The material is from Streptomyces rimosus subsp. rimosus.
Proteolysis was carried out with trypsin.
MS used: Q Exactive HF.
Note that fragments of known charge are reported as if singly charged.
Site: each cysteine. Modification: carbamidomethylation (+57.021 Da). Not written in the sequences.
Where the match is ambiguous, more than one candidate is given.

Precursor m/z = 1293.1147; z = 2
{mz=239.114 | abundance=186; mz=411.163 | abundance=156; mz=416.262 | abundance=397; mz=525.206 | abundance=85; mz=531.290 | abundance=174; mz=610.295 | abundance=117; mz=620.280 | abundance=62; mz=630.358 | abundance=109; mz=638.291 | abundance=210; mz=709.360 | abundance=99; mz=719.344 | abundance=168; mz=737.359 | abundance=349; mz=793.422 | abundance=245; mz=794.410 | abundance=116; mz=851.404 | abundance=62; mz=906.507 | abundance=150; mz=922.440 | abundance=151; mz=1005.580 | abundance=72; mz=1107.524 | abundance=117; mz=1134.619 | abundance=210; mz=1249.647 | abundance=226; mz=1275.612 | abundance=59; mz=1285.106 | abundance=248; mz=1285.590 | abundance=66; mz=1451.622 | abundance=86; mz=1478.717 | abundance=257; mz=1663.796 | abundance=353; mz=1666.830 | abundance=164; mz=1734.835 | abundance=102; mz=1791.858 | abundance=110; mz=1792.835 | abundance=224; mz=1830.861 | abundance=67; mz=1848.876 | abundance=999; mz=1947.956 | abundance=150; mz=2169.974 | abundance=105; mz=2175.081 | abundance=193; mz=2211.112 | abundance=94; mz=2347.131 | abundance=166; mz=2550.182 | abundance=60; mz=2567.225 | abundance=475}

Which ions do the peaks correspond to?
y18	1848.88
y3	416.26
y15	1663.80
b7	737.36
y13	1478.72
y6	793.42
y10	1249.65
b6	638.29
y9	1134.62
y21	2175.08
b2	239.11
y4	531.29
b7-H2O	719.34
y23	2347.13
b4	411.16
b10	922.44
y7	906.51
y19	1947.96
b12	1107.52
a6	610.30
y17	1791.86
y5	630.36
b22	2169.97
y16	1734.84
a7	709.36
b16	1451.62
b5	525.21
y8	1005.58
y18-H2O	1830.86
b9	851.40
b6-H2O	620.28

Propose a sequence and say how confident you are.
{"HTGDNLVGGAGQGGDDEVIYVDLQR": 0.99}